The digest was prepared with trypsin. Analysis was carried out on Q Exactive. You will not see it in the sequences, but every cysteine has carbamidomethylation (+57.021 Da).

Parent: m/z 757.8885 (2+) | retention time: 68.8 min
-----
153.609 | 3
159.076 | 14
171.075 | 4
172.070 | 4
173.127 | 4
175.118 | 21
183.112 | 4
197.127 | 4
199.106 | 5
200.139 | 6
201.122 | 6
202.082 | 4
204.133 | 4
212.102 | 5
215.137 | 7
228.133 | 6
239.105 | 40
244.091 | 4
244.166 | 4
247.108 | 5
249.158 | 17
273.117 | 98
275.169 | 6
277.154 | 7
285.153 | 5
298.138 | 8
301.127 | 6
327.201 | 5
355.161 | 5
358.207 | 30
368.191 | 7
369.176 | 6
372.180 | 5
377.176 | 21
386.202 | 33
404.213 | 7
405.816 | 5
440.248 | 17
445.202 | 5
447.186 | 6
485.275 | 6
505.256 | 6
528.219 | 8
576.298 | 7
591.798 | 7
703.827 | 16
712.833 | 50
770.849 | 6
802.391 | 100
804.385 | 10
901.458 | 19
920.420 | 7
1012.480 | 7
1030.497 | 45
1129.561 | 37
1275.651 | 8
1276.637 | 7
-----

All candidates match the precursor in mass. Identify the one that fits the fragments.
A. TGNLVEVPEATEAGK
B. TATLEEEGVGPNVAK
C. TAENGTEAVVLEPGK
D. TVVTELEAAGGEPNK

Chosen: A (TGNLVEVPEATEAGK). b and y ions matched to peaks: 13 for A, 0 for B, 1 for C and 2 for D.

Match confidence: 99%
Identified fragments:
- y2, 204.133
- y3, 275.169
- y4, 404.213
- y5, 505.256
- y6, 576.298
- y8, 802.391
- y9, 901.458
- y10, 1030.497
- y11, 1129.561
- b2, 159.076
- b3, 273.117
- b4, 386.202
- b5, 485.275
- y10-H2O, 1012.480
- b4-H2O, 368.191
- b4-NH3, 369.176
- a4, 358.207
- internal GN, 172.070
- internal VP, 197.127
- internal NL-CO, 200.139
- internal NL, 228.133
- internal GNL, 285.153
- internal PEA, 298.138
- internal NLV, 327.201